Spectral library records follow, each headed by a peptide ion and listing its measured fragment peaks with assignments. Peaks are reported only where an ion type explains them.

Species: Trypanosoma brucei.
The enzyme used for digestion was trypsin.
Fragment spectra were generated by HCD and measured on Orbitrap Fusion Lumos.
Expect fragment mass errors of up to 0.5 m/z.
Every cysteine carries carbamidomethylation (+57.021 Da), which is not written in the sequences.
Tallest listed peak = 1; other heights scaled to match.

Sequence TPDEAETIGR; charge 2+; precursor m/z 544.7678
158.11   1.00 [y(1)-NH3]
171.18   0.29 [a(2)]
175.15   0.42 [y(1)]
199.17   0.17 [b(2)]
215.19   0.10 [y(2)-NH3]
232.18   0.12 [y(2)]
296.20   0.08 [b(3)-H2O]
314.19   0.16 [b(3)]
345.30   0.10 [y(3)]
415.26   0.08 [a(4)]
443.19   0.08 [b(4)]
446.33   0.34 [y(4)]
494.27   0.31 [y(9)++]
575.37   0.32 [y(5)]
576.35   0.09 [y(5) 13C]
646.41   0.50 [y(6)]
647.39   0.17 [y(6) 13C]
775.43   0.50 [y(7)]
776.43   0.19 [y(7) 13C]
890.51   0.89 [y(8)]
891.48   0.39 [y(8) 13C]
987.59   0.12 [y(9)]
Assignment confidence: very high, 99%

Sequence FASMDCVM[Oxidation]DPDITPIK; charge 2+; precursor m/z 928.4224
191.13   0.37 [a(2)]
201.16   0.24 [b(2)-H2O]
219.16   0.46 [b(2)]
260.17   0.24 [y(2)]
288.17   0.44 [b(3)-H2O]
306.21   0.49 [b(3)]
357.28   0.83 [y(3)]
409.28   0.24 [a(4)]
458.37   0.62 [y(4)]
571.42   0.28 [y(5)]
783.49   1.00 [y(7)]
784.53   0.30 [y(7) 13C]
898.60   0.28 [y(8)]
1045.64   0.41 [y(9)]
1046.62   0.26 [y(9) 13C]
Assignment confidence: high, 95%

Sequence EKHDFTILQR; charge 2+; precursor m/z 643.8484
158.12   0.06 [y(1)-NH3]
175.17   0.17 [y(1)]
240.18   0.17 [b(2)-H2O]
258.14   0.06 [b(2)]
286.19   0.04 [y(2)-NH3]
303.21   0.06 [y(2)]
377.23   0.09 [b(3)-H2O]
395.21   0.06 [b(3)]
416.30   0.10 [y(3)]
492.27   0.07 [b(4)-H2O]
506.51   0.12 [y(8)-H2O++]
510.32   0.04 [b(4)]
515.51   1.00 [y(8)++]
529.39   0.10 [y(4)]
613.40   0.05 [y(5)-NH3]
630.48   0.18 [y(5)]
631.39   0.05 [y(5) 13C]
635.13   0.36 [precursor-H2O++]
777.52   0.38 [y(6)]
778.48   0.17 [y(6) 13C]
892.53   0.66 [y(7)]
893.53   0.28 [y(7) 13C]
1029.62   0.28 [y(8)]
1030.62   0.14 [y(8) 13C]
Assignment confidence: very high, 99%

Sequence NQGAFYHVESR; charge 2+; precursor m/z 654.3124
120.18   0.18 [imm. F]
136.07   0.16 [imm. Y]
157.07   0.11 [y(1)-H2O]
158.12   0.13 [y(1)-NH3]
175.15   0.32 [y(1)]
225.20   0.10 [b(2)-H2O]
226.17   0.35 [b(2)-NH3]
243.17   0.48 [b(2)]
262.16   0.52 [y(2)]
283.13   0.21 [b(3)-NH3]
300.16   0.30 [b(3)]
314.31   0.20 [y(5)++]
354.20   0.14 [b(4)-NH3]
371.21   0.16 [b(4)]
391.23   0.28 [y(3)]
469.42   0.12 [y(7)++]
490.29   0.41 [y(4)]
491.30   0.11 [y(4) 13C]
533.41   0.11 [y(9)++]
627.37   0.66 [y(5)]
628.42   0.26 [y(5) 13C]
790.47   0.58 [y(6)]
791.44   0.23 [y(6) 13C]
937.52   0.59 [y(7)]
938.55   0.28 [y(7) 13C]
1008.61   0.28 [y(8)]
1009.59   0.16 [y(8) 13C]
1065.63   1.00 [y(9)]
1066.62   0.68 [y(9) 13C]
Assignment confidence: very high, 99%